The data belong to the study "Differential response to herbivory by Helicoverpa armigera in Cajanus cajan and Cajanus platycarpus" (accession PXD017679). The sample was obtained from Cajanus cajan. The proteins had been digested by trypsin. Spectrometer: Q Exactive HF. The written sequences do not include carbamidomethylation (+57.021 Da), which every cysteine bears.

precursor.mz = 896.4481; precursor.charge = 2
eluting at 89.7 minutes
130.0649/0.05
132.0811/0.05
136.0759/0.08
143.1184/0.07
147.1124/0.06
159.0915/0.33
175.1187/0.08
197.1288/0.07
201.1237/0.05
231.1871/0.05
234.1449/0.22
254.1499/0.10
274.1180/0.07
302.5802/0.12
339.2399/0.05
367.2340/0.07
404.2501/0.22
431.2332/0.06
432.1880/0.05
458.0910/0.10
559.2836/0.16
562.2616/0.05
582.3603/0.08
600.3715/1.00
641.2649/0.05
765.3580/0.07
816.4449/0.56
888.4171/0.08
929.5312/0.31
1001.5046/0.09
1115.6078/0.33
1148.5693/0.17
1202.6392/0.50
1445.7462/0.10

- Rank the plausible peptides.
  {"ASSTGWSWISEPVGISK": "99%"}

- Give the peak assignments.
  y1 = 147.1124; y2 = 234.1449; y4 = 404.2501; y6 = 600.3715; y8 = 816.4449; y9 = 929.5312; y10 = 1115.6078; y11 = 1202.6392; y13 = 1445.7462; y6-H2O = 582.3603; internal-PV = 197.1288; internal-IS = 201.1237; internal-PVG = 254.1499; internal-WS = 274.1180; internal-PVGI = 367.2340; internal-STGW = 432.1880; Imm-W = 159.0915

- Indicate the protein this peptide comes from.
  Beta-galactosidase (KK1_037161, A0A151RFX7), residues 501 to 517.

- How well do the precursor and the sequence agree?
  Referenced to the computed m/z of 896.4492, the error is -1.3 ppm.

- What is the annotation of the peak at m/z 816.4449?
  m/z 816.4449 is y8: the last 8 residues (SEPVGISK), charge 1+.